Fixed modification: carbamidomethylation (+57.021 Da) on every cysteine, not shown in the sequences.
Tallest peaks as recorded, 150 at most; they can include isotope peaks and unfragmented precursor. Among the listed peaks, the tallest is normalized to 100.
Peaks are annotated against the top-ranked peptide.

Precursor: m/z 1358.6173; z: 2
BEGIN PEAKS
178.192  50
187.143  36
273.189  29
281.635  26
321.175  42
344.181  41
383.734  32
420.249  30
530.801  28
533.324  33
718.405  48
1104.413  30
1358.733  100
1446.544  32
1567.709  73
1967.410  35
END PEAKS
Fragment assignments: 187.143 a2, 321.175 y3, 344.181 b3, 420.249 y4, 533.324 y5, 718.405 y7, 1567.709 y14
Candidate: TIELSDDDFLGECECTLGQIVSSK
Chance of being right: 90%
Molecular formula: C113H182N28O45S2 | Error: -2.0 ppm | Explained intensity: 46% | Bonds covered: 6 of 23 | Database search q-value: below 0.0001 | From protein: Copine-3 (CPNE3, O75131) | Location: 86-109 | Order not fixed by the main ion series: T1-E3, L4-L10, G11-L17, G18-Q19, S22-K24

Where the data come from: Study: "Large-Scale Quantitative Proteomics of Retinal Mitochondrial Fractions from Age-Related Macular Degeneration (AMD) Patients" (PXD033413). Source organism: Homo sapiens. Sample conditions: material: retinal pigment epithelium, organelle-enriched fraction; clinical group: early AMD (Minnesota Grading System stage 2). Proteins were cut into peptides with trypsin. For these measurements the instrument was Orbitrap Fusion Lumos.